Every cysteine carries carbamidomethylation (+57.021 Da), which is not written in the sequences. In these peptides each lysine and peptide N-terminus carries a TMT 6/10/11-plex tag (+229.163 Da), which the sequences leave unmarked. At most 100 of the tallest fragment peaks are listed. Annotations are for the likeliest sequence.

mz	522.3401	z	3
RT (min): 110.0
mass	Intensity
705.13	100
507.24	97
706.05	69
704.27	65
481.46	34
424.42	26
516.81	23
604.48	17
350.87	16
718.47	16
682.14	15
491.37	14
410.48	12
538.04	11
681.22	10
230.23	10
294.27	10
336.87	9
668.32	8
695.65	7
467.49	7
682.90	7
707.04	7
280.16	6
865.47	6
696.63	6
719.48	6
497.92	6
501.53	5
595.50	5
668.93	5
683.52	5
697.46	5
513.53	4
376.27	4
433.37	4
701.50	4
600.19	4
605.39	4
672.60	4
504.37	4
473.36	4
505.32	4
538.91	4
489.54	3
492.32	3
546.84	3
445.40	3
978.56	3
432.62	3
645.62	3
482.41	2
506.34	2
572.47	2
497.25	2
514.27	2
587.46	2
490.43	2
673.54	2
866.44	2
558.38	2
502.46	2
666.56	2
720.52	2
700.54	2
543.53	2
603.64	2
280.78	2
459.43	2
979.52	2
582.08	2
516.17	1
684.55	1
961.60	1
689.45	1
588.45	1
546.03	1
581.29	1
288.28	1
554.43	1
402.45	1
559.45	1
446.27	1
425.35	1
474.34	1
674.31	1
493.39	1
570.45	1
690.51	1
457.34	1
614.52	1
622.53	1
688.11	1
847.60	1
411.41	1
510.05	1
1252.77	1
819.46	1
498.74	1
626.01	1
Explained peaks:
  481.46 b4++
  424.42 b3++
  604.48 y3
  350.87 y4-H2O++
  718.47 y4
  294.27 b1++
  719.48 y4 isotope
  595.50 b6++
  376.27 y1
  605.39 y3 isotope
  978.56 y6
  979.52 y6 isotope
Top hit: KFINDIK (confidence 90%); KIFNDIK (confidence 5%)
The order of two neighbouring residues is in doubt.
Mods: only the fixed ones; Elemental formula: C65[13C]12H128N13[15N]3O17; Calculated mass: 1563.9957 Da; Cleavages seen: 4 of 6; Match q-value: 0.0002; Protein match: Chaperone Ric-8B (RIC8B, Q9NVN3); Neutral mass: 1563.998 Da

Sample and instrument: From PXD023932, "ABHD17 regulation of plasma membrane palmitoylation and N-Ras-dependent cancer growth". The sample was sourced from Homo sapiens. Experimental condition: strain: OCI-AML3; material: cells. Protease used: trypsin. Peptide fragmentation: CID. Fragment tolerance: 0.5 m/z.